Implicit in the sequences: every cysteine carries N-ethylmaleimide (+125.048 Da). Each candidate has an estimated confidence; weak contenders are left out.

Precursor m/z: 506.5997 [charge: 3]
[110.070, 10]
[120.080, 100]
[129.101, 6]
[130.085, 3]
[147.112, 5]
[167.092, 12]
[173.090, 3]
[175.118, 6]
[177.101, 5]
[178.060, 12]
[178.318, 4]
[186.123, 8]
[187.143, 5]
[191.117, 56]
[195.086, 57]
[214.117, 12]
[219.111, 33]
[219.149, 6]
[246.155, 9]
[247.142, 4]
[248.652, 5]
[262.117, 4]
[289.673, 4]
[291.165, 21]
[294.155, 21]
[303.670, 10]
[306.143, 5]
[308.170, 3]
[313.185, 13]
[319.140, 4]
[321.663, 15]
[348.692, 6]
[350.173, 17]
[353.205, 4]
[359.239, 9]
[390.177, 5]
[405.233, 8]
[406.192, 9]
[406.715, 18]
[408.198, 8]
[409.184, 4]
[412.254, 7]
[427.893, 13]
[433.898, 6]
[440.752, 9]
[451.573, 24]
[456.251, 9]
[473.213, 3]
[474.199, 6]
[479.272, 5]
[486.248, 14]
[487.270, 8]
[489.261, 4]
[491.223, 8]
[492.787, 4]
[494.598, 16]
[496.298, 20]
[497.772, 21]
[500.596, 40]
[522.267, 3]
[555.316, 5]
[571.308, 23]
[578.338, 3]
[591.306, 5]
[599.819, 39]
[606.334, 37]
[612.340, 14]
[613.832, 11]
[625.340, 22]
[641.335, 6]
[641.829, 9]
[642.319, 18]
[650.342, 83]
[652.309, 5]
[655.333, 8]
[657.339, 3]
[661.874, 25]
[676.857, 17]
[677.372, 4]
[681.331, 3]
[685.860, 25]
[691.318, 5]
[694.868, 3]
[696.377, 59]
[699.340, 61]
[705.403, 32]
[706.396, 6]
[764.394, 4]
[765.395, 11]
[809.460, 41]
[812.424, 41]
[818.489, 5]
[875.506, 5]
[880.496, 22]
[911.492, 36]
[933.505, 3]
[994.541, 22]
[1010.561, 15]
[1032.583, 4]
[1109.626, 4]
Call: FATGFNALAEHIAR (prob. 99%)
Chemical formula: C69H104N20O19
Calculated monoisotopic mass: 1516.7787 Da
Precursor mass error: -0.9 ppm
Measured neutral mass: 1516.777 Da
Fragment matches:
110.07 Imm-H
120.08 Imm-F
173.09 int AT
175.12 y1
191.12 a2
219.11 b2
246.16 y2
248.65 y4(2+)
262.12 int FN
306.14 int TGF
319.14 int GFN
348.69 y6(2+)
359.24 y3
390.18 int GFNA
405.23 y7(2+)
433.90 y12(3+)
440.75 y8(2+)
479.27 y4-NH3
489.26 y9-NH3(2+)
496.30 y4
497.77 y9(2+)
500.60 precursor-H2O(3+)
571.31 y10(2+)
591.31 y11-NH3(2+)
599.82 y11(2+)
625.34 y5
641.34 y12-H2O(2+)
641.83 y12-NH3(2+)
650.34 y12(2+)
676.86 y13-H2O(2+)
685.86 y13(2+)
691.32 b7-H2O
696.38 y6
809.46 y7
880.50 y8
994.54 y9
Probable co-eluting peptide: GHVNVVVIGHVDSGK, charge 3, m/z 506.28; its peaks: y1 147.11, b2 195.09, y3 291.17, b3 294.16, y4 406.19, b4 408.20, b6 606.33, y6 642.32, y7 699.34, b7 705.40, y8 812.42, b8 818.49, b9 875.51, y9 911.49, y10 1010.56, y11 1109.63

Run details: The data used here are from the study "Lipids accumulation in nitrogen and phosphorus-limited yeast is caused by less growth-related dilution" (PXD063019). The study covers Yarrowia lipolytica and Rhodotorula toruloides. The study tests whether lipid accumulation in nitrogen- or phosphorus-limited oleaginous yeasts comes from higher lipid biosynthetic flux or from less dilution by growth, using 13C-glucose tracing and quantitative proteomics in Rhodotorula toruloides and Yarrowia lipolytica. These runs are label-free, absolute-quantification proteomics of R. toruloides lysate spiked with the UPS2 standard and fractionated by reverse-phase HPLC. Conditions of this sample: strain: IFO0880; material: cells; method: label-free data-dependent acquisition, Orbitrap Fusion Lumos. The proteins had been digested by trypsin. The method of fragmentation was HCD.